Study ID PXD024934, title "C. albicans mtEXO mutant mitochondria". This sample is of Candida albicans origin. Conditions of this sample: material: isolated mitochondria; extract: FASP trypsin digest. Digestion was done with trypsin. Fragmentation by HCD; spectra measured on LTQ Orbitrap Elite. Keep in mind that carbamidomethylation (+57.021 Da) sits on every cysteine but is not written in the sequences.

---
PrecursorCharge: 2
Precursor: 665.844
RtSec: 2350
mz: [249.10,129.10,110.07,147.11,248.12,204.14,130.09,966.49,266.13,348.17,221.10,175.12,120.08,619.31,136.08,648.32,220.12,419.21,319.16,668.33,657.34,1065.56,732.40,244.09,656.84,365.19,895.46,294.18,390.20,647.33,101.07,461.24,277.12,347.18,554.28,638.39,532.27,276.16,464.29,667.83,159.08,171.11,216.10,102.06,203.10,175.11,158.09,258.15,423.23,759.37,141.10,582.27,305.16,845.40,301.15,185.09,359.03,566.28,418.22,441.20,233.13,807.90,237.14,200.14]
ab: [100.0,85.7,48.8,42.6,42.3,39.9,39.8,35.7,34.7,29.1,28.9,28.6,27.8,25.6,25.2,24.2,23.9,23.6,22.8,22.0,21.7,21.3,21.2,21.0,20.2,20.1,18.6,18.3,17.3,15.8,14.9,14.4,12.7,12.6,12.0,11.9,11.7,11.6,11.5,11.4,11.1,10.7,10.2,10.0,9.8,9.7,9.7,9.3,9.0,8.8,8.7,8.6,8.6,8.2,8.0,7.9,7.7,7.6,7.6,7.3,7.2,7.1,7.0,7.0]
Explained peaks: y1 (147.11) | y2 (204.14) | y3 (319.16) | y4 (390.20) | y5 (461.24) | y6 (532.27) | y7 (619.31) | y8 (732.40) | y9 (895.46) | y10 (966.49) | y11 (1065.56) | b2 (266.13) | b3 (365.19) | y1-18 (129.10) | y1-17 (130.09) | y3-18 (301.15) | b2-18 (248.12) | b2-17 (249.10) | b3-18 (347.18) | b3-17 (348.17) | b4-18 (418.22) | b4-17 (419.21) | b5-17 (582.27) | a1 (101.07) | parent-18^2+ (656.84) | internal SA (159.08) | internal VA (171.11) | internal HV (237.14) | internal ADG (244.09) | imm H (110.07) | imm Y (136.08) | parent-18^2+ isotope (657.34)
Possible sequences:
1. QHVAYLSAAADGK (prob. 0.99)
Organism: Candida albicans